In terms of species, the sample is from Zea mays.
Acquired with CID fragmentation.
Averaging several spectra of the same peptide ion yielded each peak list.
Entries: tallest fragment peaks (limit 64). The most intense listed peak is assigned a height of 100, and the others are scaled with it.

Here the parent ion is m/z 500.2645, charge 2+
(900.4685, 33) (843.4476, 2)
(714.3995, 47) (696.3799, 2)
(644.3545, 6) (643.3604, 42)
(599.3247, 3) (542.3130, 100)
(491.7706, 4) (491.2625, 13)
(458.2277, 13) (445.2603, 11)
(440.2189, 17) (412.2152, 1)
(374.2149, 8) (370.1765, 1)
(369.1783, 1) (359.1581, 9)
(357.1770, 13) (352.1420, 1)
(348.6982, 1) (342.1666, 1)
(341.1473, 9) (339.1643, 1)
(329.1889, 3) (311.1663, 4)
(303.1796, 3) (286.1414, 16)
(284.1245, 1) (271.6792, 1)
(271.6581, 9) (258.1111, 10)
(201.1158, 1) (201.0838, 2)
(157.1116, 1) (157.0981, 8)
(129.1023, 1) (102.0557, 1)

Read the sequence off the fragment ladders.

Precursor m/z = 500.2645, charge = 2+, neutral mass = 998.514 Da.

Beginning at water plus a proton (19.018), read the y ions from the C-terminus:
y(n) 303.1796: +284.1618 = a gap that fits Q + R (order open)
y(n) 374.2149: +71.0353 = A
y(n) 445.2603: +71.0454 = A
y(n) 542.3130: +97.0527 = P
y(n) 643.3604: +101.0474 = T
y(n) 714.3995: +71.0391 = A
y(n) 843.4476: +129.0481 = E
y(n) 900.4685: +57.0209 = G
MH+ - last y ion: 99.05 = V

Series: b; read from: N-terminus; start: a proton (1.007):
b(n) 157.0981: +156.0908 = a gap that fits R, or G + V (order open)
b(n) 286.1414: +129.0433 = E
b(n) 357.1770: +71.0356 = A
b(n) 458.2277: +101.0507 = T

So far the sequence reads VGEATPAA[gap 284.1618], with masses in place of the unread parts.

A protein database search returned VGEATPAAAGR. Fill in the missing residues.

284.1618 = AGR (calculated 284.160)
Its calculated mass is 998.515 Da, and the precursor gives 998.514.

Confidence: very high
Peak labels: 303.1796: y3 | 374.2149: y4 | 445.2603: y5 | 542.3130: y6 | 271.6581: y6²⁺ | 643.3604: y7 | 714.3995: y8 | 843.4476: y9 | 900.4685: y10 | 157.0981: b2 | 286.1414: b3 | 357.1770: b4 | 458.2277: b5 | 157.1116: y1-H2O | 696.3799: y8-H2O | 348.6982: y8-H2O²⁺ | 339.1643: b4-H2O | 440.2189: b5-H2O | 129.1023: a2 | 329.1889: a4 | 491.2625: parent-H2O²⁺ | 491.7706: parent-NH3²⁺ | 258.1111: internal GEA | 359.1581: internal GEAT | 102.0557: Imm-E | 644.3545: y7 isotope